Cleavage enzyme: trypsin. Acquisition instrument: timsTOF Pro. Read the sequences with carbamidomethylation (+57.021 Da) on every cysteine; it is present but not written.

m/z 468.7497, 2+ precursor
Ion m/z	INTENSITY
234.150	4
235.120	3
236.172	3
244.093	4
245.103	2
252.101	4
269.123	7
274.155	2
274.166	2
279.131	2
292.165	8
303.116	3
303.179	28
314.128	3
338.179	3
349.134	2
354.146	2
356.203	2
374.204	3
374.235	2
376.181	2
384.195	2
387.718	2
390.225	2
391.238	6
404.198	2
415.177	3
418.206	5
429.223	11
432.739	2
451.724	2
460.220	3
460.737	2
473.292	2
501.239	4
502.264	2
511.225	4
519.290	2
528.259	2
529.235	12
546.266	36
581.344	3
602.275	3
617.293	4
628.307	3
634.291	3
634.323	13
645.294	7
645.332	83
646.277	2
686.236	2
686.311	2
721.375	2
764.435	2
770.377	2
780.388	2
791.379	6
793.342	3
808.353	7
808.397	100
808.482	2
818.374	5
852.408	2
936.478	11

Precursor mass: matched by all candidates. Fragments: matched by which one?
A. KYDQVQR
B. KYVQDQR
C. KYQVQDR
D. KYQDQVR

The answer is KYVQDQR, option B.

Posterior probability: 99%
Explained peaks:
m/z 303.18: y2
m/z 418.21: y3
m/z 546.27: y4
m/z 645.33: y5
m/z 808.40: y6
m/z 292.17: b2
m/z 391.24: b3
m/z 519.29: b4
m/z 634.32: b5
m/z 528.26: y4-18
m/z 529.24: y4-17
m/z 628.31: y5-17
m/z 791.38: y6-17
m/z 274.16: b2-18
m/z 374.20: b3-17
m/z 502.26: b4-17
m/z 617.29: b5-17
m/z 244.09: QD internal